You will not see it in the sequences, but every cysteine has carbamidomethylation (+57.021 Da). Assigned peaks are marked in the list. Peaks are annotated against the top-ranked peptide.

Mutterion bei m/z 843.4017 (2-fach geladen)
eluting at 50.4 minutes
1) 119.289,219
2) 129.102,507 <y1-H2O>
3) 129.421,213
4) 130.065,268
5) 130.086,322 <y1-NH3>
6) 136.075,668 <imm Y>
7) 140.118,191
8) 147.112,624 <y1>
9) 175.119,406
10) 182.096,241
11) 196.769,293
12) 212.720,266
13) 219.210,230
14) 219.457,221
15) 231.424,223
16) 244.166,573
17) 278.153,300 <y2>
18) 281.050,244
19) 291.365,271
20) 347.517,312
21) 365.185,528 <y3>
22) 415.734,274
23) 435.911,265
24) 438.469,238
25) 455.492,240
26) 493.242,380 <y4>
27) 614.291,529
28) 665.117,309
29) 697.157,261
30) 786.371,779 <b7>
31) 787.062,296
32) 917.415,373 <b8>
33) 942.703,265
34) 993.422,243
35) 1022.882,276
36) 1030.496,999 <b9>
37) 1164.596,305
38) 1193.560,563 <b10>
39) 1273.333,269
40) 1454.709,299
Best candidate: RTVEGQDMLYQSMK (very high)
Modifications: none | Chemical formula: C70H116N20O24S2 | Theoretical neutral mass: 1684.7913 Da | Precursor error: -1.4 ppm | Intensity explained: 42% | Backbone bonds with an ion: 7 of 13 | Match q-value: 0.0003 | Protein match: AP complex subunit beta (ap1b1, A0A8C4IGX0) | Position in protein: 944-957 | Protein's organism: Dicentrarchus labrax | Precursor neutral mass: 1684.789 Da | Order not fixed by the main ion series: R1-D7

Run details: Material from Dicentrarchus labrax was analysed. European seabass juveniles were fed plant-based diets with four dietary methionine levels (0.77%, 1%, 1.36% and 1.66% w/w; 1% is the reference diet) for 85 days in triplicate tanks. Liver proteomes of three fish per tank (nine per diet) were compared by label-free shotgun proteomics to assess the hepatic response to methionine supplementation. Recorded for this sample: material: liver; time: 85 days of feeding. Protein digestion was performed with trypsin. The instrument was Q Exactive.